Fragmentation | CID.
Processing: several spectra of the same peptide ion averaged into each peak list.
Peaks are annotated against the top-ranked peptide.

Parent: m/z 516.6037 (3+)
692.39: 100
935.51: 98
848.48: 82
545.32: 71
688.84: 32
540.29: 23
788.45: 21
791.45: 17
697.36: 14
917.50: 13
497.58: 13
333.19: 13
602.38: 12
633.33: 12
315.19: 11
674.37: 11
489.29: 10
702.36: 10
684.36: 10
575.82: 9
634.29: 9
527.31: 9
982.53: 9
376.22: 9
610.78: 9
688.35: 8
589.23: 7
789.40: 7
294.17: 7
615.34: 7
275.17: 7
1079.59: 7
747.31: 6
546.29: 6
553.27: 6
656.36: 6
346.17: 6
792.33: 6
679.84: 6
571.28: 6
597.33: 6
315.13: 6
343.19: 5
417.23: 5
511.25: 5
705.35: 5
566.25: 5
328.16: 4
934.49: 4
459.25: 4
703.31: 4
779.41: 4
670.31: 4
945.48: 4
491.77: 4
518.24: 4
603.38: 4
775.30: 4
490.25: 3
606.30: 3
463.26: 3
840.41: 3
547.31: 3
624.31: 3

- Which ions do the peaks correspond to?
  y3 (275.17), internal QDA (315.13), internal ITGA (343.19), y4 (376.22), y8++ (463.26), y5 (489.29), y9++ (491.77), y14+++ (497.58), y10++ (540.29), b6 (566.25), y11++ (575.82), y6 (602.38), y6 iso1 (603.38), y12-H2O++ (624.31), y12++ (633.33), y13-H2O++ (688.35), y13-NH3++ (688.84), y13++ (697.36), y7 (788.45), y9 (982.53), y10 (1079.59)

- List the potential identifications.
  {"GPQDAPGHWLITGAK": 0.99}